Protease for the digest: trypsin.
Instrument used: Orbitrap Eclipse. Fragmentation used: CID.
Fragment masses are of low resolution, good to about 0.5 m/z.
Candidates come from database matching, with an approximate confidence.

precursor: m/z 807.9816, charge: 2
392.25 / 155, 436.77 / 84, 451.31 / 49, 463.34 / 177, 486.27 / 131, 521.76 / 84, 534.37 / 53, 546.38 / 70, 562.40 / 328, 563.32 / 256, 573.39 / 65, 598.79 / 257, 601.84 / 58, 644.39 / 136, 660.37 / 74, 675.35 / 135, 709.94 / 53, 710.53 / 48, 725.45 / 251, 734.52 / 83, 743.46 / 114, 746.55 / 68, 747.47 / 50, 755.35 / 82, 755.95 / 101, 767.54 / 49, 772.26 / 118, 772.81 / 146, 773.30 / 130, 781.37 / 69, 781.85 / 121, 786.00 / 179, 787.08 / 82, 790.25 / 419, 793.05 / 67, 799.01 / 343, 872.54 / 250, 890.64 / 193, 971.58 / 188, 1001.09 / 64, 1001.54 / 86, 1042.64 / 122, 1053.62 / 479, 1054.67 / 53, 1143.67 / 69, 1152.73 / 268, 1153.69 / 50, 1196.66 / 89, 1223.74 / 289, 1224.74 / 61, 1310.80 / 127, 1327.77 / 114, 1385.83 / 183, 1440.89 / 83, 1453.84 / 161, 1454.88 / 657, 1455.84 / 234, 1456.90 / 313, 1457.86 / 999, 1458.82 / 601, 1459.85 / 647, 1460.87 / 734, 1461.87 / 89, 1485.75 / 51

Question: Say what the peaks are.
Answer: 392.25 (b1), 463.34 (b2), 534.37 (a3), 562.40 (b3), 573.39 (y5), 644.39 (y6), 725.45 (b4), 743.46 (y7), 799.01 (precursor-H2O^2), 872.54 (b5), 890.64 (y8), 971.58 (b6), 1042.64 (b7), 1053.62 (y9), 1054.67 (y9 isotope), 1143.67 (b8), 1152.73 (y10), 1153.69 (y10 isotope), 1196.66 (b9-H2O), 1223.74 (y11), 1224.74 (y11 isotope), 1327.77 (b10), 1440.89 (b11)

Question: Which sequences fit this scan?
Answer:
  (tmtpro)-SAVYFVATALLR (99%)

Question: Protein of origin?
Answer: DNA 3'-5' helicase (KY5_5947c, A0A291QHP7), residues 65 to 76; the same sequence is also encoded elsewhere (other genes: 1).

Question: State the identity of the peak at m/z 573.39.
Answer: m/z 573.39 represents y5, namely the last 5 residues (TALLR), charge 1+.